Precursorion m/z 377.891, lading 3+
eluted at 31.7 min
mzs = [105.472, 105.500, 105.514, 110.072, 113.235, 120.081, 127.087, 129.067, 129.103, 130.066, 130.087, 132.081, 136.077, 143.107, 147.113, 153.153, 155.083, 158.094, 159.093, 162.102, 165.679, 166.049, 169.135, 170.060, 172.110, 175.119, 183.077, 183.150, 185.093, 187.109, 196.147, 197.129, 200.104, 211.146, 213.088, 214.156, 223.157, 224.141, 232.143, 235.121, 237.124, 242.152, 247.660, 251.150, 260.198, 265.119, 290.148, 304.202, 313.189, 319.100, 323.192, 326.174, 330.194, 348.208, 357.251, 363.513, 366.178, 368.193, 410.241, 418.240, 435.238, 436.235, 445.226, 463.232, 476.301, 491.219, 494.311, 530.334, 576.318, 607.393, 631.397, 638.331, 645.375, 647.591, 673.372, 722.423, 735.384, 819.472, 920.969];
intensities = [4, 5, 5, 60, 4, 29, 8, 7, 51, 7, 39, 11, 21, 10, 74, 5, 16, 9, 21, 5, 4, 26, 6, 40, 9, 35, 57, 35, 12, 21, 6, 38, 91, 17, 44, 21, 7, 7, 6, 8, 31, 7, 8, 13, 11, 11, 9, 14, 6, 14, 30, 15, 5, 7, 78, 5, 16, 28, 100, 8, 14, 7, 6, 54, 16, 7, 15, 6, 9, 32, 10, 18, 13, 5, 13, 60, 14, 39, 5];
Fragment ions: b4 410.241 | b2 200.104 | y3 357.251 | y1 147.113 | immonium H 110.072 | y6 722.423 | b2-NH3 183.077 | internal-PDIH 463.232 | y1-H2O 129.103 | internal-PD 213.088 | y1-NH3 130.087 | y7 819.472 | internal-LP-CO 183.150 | y5 607.393 | internal-QL-CO 214.156 | internal-LP 211.146 | y4-H2O 476.301 | internal-DIH 366.178 | y4 494.311 | internal-LPD 326.174 | y5^2+ 304.202 | internal-IH 251.150 | internal-PDIHPI 673.372 | internal-PD-CO 185.093 | y2 260.198 | a2 172.110 | internal-HP 235.121 | y4^2+ 247.660 | internal-IH-CO 223.157 | internal-QL 242.152 | b3 313.189
Putative IDs:
1. AQLPDIHPIK (confident, 99%)
Theoretical neutral mass: 1130.6448 Da
Bond coverage: 8 of 9
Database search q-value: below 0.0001
Organism: Saccharomyces cerevisiae
Precursor neutral mass: 1130.651 Da

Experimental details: Taxon: Saccharomyces cerevisiae. The sample: material: mitochondria; genotype: wild type; method: Orbitrap Exploris 480, DDA positive mode. The protein sample was treated with trypsin for digestion. The data were collected using HCD fragmentation.